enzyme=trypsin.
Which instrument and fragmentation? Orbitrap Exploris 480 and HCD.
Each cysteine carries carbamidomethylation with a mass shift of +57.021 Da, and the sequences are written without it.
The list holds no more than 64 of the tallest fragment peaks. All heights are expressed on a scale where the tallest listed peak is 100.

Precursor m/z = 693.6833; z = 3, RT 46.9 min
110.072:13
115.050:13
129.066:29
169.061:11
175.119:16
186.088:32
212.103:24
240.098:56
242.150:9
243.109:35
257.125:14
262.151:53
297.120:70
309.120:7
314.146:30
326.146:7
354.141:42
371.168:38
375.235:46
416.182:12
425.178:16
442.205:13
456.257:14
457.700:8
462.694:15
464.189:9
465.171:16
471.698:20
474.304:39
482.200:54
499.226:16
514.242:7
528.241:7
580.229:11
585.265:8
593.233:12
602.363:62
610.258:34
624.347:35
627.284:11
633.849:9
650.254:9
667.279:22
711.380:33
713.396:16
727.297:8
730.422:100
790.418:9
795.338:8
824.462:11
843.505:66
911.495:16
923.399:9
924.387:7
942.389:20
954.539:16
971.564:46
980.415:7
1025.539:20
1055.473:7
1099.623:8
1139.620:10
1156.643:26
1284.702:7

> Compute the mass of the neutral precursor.
First m/z − 1.00728, then × 3: 2078.028 Da.

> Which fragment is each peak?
{"175.119": "y1", "262.151": "y2", "375.235": "y3", "474.304": "y4", "602.363": "y5", "730.422": "y6", "843.505": "y7", "971.564": "y8", "1099.623": "y9", "1156.643": "y10", "1284.702": "y11", "240.098": "b2", "297.120": "b3", "354.141": "b4", "482.200": "b5", "610.258": "b6", "667.279": "b7", "795.338": "b8", "923.399": "b9", "980.415": "b10", "713.396": "y6-17", "954.539": "y8-17", "1139.620": "y10-17", "633.849": "y11-18^2", "790.418": "y14-18^2", "464.189": "b5-18", "465.171": "b5-17", "593.233": "b6-17", "650.254": "b7-17", "212.103": "a2", "326.146": "a4", "115.050": "internal GG", "186.088": "internal QG", "242.150": "internal QL", "243.109": "internal QGG", "257.125": "internal QQ", "314.146": "internal GQQ", "371.168": "internal QGGQ", "442.205": "internal QQGQ"}

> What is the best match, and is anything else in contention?
(pyro)-QQGGQQGQQGQQLQQVISR (99%)